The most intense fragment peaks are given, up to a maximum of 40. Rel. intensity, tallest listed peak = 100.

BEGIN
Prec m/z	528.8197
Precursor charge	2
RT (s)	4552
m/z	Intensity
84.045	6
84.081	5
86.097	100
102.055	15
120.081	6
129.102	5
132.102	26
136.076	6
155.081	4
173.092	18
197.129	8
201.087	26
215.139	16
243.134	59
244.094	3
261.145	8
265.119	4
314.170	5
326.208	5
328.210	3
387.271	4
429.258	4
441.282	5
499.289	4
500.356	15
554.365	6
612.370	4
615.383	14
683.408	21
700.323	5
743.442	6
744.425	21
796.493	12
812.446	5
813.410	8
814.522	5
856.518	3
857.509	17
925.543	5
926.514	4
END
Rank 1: LEKQLAIEL
Reliability: probable, 95%
Other possibilities: nothing close
Modifications: none | Calculated mass: 1055.6227 Da | Precursor error: +2.1 ppm | Intensity explained: 58% | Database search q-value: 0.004 | Taxon: Homo sapiens
Fragment matches: 132.102 -> y1, 261.145 -> y2, 243.134 -> b2, 499.289 -> b4, 612.370 -> b5, 683.408 -> b6, 796.493 -> b7, 925.543 -> b8, 926.514 -> y8-NH3, 215.139 -> a2, 441.282 -> internal KQLA, 84.045 -> imm. E-H2O, 84.081 -> imm. K-NH3, 86.097 -> imm. L/I, 102.055 -> imm. E
Probably co-isolated: AEIEDIRVL (2+), giving 201.087 -> b2, 314.170 -> b3, 387.271 -> y3, 500.356 -> y4, 615.383 -> y5, 744.425 -> y6, 857.509 -> y7

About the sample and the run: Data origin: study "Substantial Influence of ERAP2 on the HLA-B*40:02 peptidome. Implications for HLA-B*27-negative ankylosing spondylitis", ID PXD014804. The sample under study is from Homo sapiens. Sample details: strain: HMy2.C1R transfected with HLA-B*40:02; material: B lymphoblastoid cells; extract: HLA class I-bound peptides (W6/32 immunoaffinity, acid elution). Was there a digestion step? No, the peptides were measured without protease treatment. MS2 spectra: HCD, acquired on Q Exactive.